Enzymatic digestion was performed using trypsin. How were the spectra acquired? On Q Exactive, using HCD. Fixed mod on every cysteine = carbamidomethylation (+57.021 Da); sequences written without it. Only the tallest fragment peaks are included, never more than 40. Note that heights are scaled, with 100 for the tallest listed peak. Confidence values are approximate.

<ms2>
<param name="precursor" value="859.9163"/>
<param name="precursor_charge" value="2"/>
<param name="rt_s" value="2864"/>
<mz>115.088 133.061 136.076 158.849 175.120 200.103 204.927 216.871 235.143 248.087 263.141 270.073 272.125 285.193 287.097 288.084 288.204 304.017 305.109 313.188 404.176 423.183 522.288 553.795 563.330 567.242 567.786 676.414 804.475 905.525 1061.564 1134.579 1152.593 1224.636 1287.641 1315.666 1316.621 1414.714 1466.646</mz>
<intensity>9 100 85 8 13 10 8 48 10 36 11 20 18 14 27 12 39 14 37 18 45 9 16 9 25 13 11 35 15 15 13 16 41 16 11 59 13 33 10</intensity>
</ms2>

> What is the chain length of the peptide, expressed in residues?
It contains 17 residues.

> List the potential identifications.
AAGIIHLGATSCYVGDN
Confidence in the match: almost certain

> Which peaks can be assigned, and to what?
115.088  a2
133.061  y1
136.076  immonium Y
200.103  b3
235.143  internal YV-28
248.087  y2
263.141  internal YV
272.125  internal VGD
285.193  a4
287.097  y3-18
288.084  y3-17
305.109  y3
313.188  b4
404.176  y4
563.330  b6
567.242  y5
567.786  b12-18^2
676.414  b7
804.475  b9
905.525  b10
1134.579  b12-18
1152.593  b12
1414.714  b14

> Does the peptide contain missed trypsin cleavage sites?
Zero.

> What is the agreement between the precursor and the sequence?
The theoretical value, m/z 859.9120, yields a relative error of +5.0 ppm.

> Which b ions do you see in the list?
b3, b4, b6, b7, b9, b10, b12 and b14.

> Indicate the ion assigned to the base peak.
The identity of the m/z 133.061 peak is y1: the last residue (N), charge 1+.